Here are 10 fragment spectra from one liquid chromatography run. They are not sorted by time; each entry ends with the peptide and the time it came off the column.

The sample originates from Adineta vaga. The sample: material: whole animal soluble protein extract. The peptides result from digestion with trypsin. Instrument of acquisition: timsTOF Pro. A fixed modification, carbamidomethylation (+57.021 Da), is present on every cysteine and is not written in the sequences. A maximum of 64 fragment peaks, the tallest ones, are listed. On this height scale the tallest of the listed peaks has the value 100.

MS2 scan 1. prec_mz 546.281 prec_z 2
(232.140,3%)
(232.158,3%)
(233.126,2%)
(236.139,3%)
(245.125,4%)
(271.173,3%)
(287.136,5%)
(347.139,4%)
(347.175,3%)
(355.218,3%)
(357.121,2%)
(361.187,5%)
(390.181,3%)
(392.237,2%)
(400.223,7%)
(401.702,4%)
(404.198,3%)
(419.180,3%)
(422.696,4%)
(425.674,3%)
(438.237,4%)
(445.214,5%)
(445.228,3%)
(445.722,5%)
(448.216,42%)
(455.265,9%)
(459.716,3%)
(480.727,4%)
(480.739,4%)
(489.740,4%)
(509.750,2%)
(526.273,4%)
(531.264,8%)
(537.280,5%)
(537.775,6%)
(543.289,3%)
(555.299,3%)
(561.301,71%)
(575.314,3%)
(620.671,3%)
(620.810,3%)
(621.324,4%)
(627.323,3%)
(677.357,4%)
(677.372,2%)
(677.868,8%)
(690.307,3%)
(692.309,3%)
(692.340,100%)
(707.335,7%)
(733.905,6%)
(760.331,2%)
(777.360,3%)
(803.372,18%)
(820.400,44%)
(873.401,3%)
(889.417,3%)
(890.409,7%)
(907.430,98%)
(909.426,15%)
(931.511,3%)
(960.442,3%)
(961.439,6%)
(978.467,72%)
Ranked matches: {"IASQMISEGR": "99%"}
Annotation: [(232.140, "y2"), (287.136, "internal-ASQ"), (347.139, "internal-SQM"), (361.187, "y3"), (400.223, "b4"), (401.702, "y7-H2O^2+"), (445.214, "y8-H2O^2+"), (448.216, "y4"), (480.727, "y9-H2O^2+"), (489.740, "y9^2+"), (531.264, "b5"), (537.280, "parent-H2O^2+"), (537.775, "parent-NH3^2+"), (543.289, "y5-H2O"), (561.301, "y5"), (627.323, "b6-NH3"), (692.340, "y6"), (803.372, "y7-NH3"), (820.400, "y7"), (889.417, "y8-H2O"), (890.409, "y8-NH3"), (907.430, "y8"), (961.439, "y9-NH3"), (978.467, "y9")]
tR = 22.3 min

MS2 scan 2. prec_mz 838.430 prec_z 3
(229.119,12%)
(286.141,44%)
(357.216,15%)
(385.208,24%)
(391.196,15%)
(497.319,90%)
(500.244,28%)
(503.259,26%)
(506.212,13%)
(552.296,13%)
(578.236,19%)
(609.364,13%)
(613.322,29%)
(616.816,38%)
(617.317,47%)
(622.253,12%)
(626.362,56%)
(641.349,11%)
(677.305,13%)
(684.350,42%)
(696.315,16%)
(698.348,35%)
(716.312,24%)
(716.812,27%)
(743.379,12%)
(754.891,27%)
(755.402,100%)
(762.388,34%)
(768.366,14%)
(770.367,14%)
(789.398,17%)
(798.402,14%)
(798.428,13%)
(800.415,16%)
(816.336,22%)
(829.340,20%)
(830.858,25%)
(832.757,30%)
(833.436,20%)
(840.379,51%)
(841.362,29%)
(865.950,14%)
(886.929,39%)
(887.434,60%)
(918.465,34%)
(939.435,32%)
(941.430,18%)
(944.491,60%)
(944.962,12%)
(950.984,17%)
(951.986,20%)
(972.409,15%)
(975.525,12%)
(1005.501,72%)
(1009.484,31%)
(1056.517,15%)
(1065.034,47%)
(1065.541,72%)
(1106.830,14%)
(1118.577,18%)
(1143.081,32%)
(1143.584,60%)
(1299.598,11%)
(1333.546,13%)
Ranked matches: {"DLGVDIKPHQEYLSYEEPPKR": "99%"}
Annotation: [(229.119, "b2"), (286.141, "b3"), (357.216, "a4"), (385.208, "b4"), (497.319, "y4"), (503.259, "y8^2+"), (552.296, "b10^2+"), (613.322, "b6"), (616.816, "b11^2+"), (617.317, "b11^2+ M+1"), (626.362, "y5"), (698.348, "b12^2+"), (743.379, "y18^3+"), (754.891, "b13^2+"), (755.402, "y6"), (762.388, "y19^3+"), (768.366, "internal-PHQEYL"), (789.398, "b14-H2O^2+"), (798.402, "b14^2+"), (832.757, "parent-NH3^3+"), (886.929, "y14^2+"), (887.434, "y14^2+ M+1"), (918.465, "y7"), (950.984, "y15^2+"), (975.525, "b9"), (1005.501, "y8"), (1056.517, "y17-NH3^2+"), (1065.034, "y17^2+"), (1065.541, "y17^2+ M+1"), (1118.577, "y9"), (1143.081, "y19^2+"), (1143.584, "y19^2+ M+1")]
tR = 47.4 min

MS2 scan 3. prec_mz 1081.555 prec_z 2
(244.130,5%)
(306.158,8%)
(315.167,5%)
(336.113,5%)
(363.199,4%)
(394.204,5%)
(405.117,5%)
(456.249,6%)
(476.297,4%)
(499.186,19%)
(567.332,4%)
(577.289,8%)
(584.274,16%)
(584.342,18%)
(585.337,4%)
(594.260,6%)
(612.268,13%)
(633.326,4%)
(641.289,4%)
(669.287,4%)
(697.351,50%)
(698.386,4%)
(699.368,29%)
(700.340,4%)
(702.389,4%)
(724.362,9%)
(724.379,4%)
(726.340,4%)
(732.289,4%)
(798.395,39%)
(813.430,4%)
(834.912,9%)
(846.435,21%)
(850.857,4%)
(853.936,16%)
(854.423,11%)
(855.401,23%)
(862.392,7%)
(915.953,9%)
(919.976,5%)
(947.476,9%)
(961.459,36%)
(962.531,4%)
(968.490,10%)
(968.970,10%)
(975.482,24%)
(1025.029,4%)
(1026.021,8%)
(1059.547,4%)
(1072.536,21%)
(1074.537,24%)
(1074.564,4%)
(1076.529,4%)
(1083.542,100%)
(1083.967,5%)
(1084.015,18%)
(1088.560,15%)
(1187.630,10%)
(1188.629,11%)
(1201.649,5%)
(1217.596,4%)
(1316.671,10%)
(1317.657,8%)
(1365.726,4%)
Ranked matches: {"ILNDKDFEILYTPFFMR": "99%"}
Annotation: [(244.130, "internal-DK"), (306.158, "y2"), (456.249, "b4"), (584.342, "b5"), (697.351, "y5"), (699.368, "b6"), (724.379, "b12-H2O^2+"), (798.395, "y6"), (846.435, "b7"), (853.936, "y13^2+"), (919.976, "b15-H2O^2+"), (961.459, "y7"), (975.482, "b8"), (1072.536, "parent-H2O^2+"), (1074.537, "y8"), (1088.560, "b9"), (1187.630, "y9"), (1188.629, "y9 M+1"), (1201.649, "b10"), (1316.671, "y10")]
tR = 93.5 min

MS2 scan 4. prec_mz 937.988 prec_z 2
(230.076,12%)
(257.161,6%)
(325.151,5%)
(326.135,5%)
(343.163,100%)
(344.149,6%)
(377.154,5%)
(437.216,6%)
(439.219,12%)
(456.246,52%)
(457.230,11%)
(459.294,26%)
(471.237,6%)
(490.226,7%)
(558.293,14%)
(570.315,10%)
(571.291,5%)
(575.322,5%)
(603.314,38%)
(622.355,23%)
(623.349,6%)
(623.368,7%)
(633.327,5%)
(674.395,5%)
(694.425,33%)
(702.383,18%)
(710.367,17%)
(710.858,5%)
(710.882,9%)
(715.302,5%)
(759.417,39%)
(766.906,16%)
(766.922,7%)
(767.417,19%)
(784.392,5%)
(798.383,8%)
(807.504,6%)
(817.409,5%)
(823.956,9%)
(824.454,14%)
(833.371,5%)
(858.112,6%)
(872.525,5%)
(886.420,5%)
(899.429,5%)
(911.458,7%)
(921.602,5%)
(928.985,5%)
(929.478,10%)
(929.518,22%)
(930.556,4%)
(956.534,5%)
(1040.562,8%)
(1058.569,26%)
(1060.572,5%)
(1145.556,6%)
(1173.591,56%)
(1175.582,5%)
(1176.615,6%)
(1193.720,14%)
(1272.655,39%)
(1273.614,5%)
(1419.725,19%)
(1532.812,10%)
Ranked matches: {"NDILFVDEGIHYAIQK": "99%"}
Annotation: [(230.076, "b2"), (257.161, "y2-H2O"), (325.151, "b3-H2O"), (326.135, "b3-NH3"), (343.163, "b3"), (437.216, "internal-EGIH"), (439.219, "b4-NH3"), (456.246, "b4"), (459.294, "y4"), (471.237, "internal-GIHY"), (575.322, "a5"), (603.314, "b5"), (622.355, "y5"), (702.383, "b6"), (710.367, "y12^2+"), (759.417, "y6"), (766.906, "y13^2+"), (817.409, "b7"), (928.985, "parent-H2O^2+"), (929.478, "parent-NH3^2+"), (929.518, "y8"), (1040.562, "y9-H2O"), (1058.569, "y9"), (1173.591, "y10"), (1272.655, "y11"), (1419.725, "y12"), (1532.812, "y13")]
Another precursor seems to contribute: EVDIIITTALIPGKPAPK, charge 2, m/z 938.57; its peaks: b4 457.230, b5 570.315, y7 694.425, y8 807.504, b9 956.534, y12 1193.720
tR = 72.3 min

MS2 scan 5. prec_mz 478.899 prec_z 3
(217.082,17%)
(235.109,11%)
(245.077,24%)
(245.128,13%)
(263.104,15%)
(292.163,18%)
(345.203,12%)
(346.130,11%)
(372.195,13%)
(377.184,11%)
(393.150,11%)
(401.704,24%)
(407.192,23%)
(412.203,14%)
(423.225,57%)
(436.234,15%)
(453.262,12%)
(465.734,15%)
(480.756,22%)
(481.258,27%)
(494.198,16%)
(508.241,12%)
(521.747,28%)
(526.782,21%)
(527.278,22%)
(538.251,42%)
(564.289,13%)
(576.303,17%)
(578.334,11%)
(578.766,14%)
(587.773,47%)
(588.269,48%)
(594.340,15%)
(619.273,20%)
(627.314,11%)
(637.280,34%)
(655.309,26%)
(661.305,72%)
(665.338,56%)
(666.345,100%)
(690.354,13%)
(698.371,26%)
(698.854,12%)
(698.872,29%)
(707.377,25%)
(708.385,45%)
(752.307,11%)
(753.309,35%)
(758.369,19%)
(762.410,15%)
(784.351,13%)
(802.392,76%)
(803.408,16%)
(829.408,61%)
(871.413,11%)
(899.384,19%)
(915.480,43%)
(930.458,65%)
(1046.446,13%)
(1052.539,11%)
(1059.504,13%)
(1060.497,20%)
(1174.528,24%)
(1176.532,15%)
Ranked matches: {"IFDETYKDFEK": "99%"}
Annotation: [(407.192, "internal-YKD"), (423.225, "y3"), (465.734, "y7^2+"), (508.241, "internal-TYKD"), (521.747, "y8-NH3^2+"), (538.251, "y4"), (578.766, "y9-H2O^2+"), (587.773, "y9^2+"), (588.269, "b5-H2O"), (661.305, "y10^2+"), (666.345, "y5"), (829.408, "y6"), (930.458, "y7"), (1059.504, "y8"), (1174.528, "y9")]
tR = 44.9 min

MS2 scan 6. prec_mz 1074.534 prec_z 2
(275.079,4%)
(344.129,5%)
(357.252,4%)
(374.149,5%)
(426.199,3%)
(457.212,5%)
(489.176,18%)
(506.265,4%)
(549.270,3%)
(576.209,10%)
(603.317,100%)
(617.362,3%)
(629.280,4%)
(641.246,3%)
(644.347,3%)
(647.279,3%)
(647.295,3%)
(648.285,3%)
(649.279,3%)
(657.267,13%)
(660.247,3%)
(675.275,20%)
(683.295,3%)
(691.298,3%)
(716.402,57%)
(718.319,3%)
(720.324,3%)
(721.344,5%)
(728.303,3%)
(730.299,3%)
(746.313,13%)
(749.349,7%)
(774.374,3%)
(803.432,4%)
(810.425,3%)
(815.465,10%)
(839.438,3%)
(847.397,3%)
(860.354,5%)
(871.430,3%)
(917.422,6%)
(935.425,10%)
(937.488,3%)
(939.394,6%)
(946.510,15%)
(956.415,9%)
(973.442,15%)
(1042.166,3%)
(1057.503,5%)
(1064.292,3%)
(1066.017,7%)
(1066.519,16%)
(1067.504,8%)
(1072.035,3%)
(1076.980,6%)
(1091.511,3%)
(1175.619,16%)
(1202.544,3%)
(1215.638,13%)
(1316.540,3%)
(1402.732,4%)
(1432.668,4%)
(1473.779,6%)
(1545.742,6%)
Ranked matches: {"CNVDSVANLTQMVLPDMIK": "99%"}
Annotation: [(275.079, "b2"), (344.129, "internal-PDM"), (374.149, "b3"), (457.212, "internal-LPDM"), (489.176, "b4"), (506.265, "y4"), (576.209, "b5"), (603.317, "y5"), (647.279, "a6"), (657.267, "b6-H2O"), (675.275, "b6"), (716.402, "y6"), (718.319, "a7"), (728.303, "b7-H2O"), (746.313, "b7"), (815.465, "y7"), (860.354, "b8"), (937.488, "y17^2+"), (946.510, "y8"), (956.415, "b9-NH3"), (973.442, "b9"), (1066.017, "parent-NH3^2+"), (1066.519, "parent-NH3^2+ M+1"), (1175.619, "y10"), (1202.544, "b11"), (1402.732, "y12"), (1432.668, "b13"), (1473.779, "y13"), (1545.742, "b14")]
tR = 90.5 min

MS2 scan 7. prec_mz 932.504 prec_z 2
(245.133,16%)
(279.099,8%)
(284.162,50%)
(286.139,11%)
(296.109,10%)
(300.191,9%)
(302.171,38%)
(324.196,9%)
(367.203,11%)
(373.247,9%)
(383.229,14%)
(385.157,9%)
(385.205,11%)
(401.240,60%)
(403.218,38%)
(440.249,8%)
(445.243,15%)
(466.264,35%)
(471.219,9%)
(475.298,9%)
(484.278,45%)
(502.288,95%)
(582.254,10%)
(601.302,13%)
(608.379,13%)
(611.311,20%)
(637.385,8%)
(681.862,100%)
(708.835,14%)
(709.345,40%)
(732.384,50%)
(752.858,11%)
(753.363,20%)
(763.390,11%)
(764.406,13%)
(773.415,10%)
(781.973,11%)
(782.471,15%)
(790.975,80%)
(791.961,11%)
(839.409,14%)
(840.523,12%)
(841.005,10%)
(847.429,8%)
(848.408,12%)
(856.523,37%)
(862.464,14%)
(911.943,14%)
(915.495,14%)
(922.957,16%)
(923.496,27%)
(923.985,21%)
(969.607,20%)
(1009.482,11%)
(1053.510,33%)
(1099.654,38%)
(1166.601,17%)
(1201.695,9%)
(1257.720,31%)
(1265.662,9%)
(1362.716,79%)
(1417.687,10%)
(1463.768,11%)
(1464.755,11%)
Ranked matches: {"TTVVTPVIDVIDDTTFK": "99%"}
Annotation: [(284.162, "b3-H2O"), (300.191, "internal-TVV"), (302.171, "b3"), (373.247, "a4"), (383.229, "b4-H2O"), (401.240, "b4"), (484.278, "b5-H2O"), (502.288, "b5"), (681.862, "y12^2+"), (732.384, "y13^2+"), (839.409, "y7"), (923.496, "parent-H2O^2+"), (923.985, "parent-NH3^2+"), (1053.510, "y9"), (1166.601, "y10"), (1265.662, "y11"), (1362.716, "y12"), (1463.768, "y13")]
tR = 86.4 min

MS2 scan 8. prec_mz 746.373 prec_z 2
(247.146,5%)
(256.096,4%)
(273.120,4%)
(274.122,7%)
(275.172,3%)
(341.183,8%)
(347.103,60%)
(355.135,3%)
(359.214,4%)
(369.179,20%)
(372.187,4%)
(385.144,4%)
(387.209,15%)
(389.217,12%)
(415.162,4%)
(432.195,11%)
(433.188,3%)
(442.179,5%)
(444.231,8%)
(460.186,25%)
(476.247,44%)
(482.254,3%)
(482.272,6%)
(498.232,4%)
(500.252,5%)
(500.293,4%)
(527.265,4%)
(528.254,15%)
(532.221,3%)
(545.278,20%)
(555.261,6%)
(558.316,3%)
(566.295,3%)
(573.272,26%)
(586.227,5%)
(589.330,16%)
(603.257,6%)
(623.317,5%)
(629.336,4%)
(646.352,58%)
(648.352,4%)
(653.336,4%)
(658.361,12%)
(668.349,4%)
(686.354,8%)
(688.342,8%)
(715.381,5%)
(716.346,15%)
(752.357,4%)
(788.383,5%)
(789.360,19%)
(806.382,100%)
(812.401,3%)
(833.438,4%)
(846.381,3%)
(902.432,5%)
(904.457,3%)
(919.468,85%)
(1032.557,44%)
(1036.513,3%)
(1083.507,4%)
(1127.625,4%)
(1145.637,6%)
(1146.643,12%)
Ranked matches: {"GECLLLCGISNAGK": "99%"}
Annotation: [(273.120, "internal-SNA"), (274.122, "internal-CL"), (275.172, "y3"), (347.103, "b3"), (372.187, "y4-NH3"), (387.209, "internal-CLL"), (389.217, "y4"), (432.195, "a4"), (442.179, "b4-H2O"), (444.231, "internal-LLCG"), (460.186, "b4"), (476.247, "y5"), (500.293, "internal-CLLL"), (545.278, "a5"), (555.261, "b5-H2O"), (573.272, "b5"), (589.330, "y6"), (646.352, "y7"), (653.336, "y12^2+"), (658.361, "a6"), (668.349, "b6-H2O"), (686.354, "b6"), (789.360, "y8-NH3"), (806.382, "y8"), (846.381, "b7"), (919.468, "y9"), (1032.557, "y10"), (1127.625, "y11-H2O"), (1145.637, "y11")]
tR = 55.2 min

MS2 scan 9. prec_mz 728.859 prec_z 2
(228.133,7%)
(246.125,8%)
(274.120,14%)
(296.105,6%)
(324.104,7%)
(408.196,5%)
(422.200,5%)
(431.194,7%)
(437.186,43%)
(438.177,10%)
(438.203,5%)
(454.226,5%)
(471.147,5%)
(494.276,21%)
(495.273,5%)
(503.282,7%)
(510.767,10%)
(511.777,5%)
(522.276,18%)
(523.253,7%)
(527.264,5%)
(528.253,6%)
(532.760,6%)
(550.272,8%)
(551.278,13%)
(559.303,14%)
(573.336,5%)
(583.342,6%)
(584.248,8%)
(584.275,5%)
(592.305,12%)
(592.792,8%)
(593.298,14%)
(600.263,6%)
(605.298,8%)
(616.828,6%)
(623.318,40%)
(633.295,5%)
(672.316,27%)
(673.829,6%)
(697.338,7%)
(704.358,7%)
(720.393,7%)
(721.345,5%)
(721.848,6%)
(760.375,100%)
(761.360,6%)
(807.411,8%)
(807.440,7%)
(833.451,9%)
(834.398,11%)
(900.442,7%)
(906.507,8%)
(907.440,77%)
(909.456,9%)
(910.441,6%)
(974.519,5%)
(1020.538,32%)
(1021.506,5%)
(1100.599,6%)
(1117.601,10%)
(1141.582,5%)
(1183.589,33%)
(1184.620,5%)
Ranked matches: {"ICYIFHETFAR": "99%"}
Annotation: [(246.125, "a2"), (274.120, "b2"), (296.105, "internal-CY-CO"), (324.104, "internal-CY"), (437.186, "b3"), (454.226, "y7^2+"), (494.276, "y4"), (510.767, "y8^2+"), (522.276, "a4"), (527.264, "internal-IFHE"), (550.272, "b4"), (592.305, "y9^2+"), (605.298, "y5-H2O"), (623.318, "y5"), (672.316, "y10^2+"), (697.338, "b5"), (760.375, "y6"), (834.398, "b6"), (907.440, "y7"), (1020.538, "y8"), (1183.589, "y9")]
tR = 48.5 min

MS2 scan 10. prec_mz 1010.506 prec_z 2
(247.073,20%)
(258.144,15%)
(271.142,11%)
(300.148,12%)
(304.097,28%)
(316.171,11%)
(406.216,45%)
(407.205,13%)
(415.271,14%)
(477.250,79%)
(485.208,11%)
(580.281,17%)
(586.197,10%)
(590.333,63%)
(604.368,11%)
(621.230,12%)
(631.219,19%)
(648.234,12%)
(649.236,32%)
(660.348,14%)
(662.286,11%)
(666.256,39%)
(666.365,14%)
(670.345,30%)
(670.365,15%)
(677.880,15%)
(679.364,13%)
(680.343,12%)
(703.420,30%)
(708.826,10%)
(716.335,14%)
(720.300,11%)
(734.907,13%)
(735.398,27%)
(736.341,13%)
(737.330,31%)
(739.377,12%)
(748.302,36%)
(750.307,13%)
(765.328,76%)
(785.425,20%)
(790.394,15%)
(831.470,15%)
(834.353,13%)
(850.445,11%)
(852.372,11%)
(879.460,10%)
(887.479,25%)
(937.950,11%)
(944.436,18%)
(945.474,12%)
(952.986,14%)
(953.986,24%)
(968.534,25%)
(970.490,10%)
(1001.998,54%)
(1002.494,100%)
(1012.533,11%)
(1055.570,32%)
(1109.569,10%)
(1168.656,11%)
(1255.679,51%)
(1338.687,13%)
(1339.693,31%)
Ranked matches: {"DMGFTNVSLSHQIIAMQK": "99%"}
Annotation: [(247.073, "b2"), (258.144, "y2-NH3"), (304.097, "b3"), (316.171, "internal-IAM"), (406.216, "y3"), (477.250, "y4"), (590.333, "y5"), (648.234, "b6-H2O"), (649.236, "b6-NH3"), (666.256, "b6"), (677.880, "y12^2+"), (703.420, "y6"), (734.907, "y13^2+"), (737.330, "a7"), (748.302, "b7-NH3"), (765.328, "b7"), (785.425, "y14^2+"), (831.470, "y7"), (834.353, "b8-H2O"), (850.445, "y15-NH3^2+"), (852.372, "b8"), (887.479, "y16^2+"), (952.986, "y17^2+"), (968.534, "y8"), (1001.998, "parent-NH3^2+"), (1002.494, "parent-NH3^2+ M+1"), (1055.570, "y9"), (1168.656, "y10"), (1255.679, "y11")]
tR = 68.7 min